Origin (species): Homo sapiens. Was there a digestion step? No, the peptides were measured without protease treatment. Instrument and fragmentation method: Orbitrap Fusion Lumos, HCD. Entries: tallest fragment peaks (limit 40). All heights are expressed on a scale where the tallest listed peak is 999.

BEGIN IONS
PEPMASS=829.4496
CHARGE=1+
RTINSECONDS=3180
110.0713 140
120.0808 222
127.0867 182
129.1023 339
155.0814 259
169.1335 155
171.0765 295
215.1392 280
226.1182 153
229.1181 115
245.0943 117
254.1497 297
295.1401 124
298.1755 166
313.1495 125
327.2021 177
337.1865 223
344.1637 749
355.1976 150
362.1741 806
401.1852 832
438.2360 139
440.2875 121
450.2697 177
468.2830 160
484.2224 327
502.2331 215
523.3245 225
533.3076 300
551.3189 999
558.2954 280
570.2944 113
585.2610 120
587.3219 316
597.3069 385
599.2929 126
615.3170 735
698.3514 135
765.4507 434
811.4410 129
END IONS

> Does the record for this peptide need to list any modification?
Yes: oxidation on M6.

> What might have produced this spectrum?
1. LTGPVM(+15.99)PV, 99%

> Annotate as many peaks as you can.
551.3189 -> y6-CH4SO, 401.1852 -> internal GPVM(+15.99), 362.1741 -> y3, 344.1637 -> y3-H2O, 615.3170 -> b6, 765.4507 -> prec-CH4SO, 597.3069 -> b6-H2O, 587.3219 -> a6, 254.1497 -> internal GPV, 558.2954 -> y5, 215.1392 -> b2, 450.2697 -> b5-H2O, 298.1755 -> y3-CH4SO, 468.2830 -> b5, 355.1976 -> internal TGPV, 698.3514 -> y7-H2O, 811.4410 -> prec-H2O, 440.2875 -> a5

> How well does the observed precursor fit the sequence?
The mass error is +1.0 ppm, as the calculated m/z is 829.4488.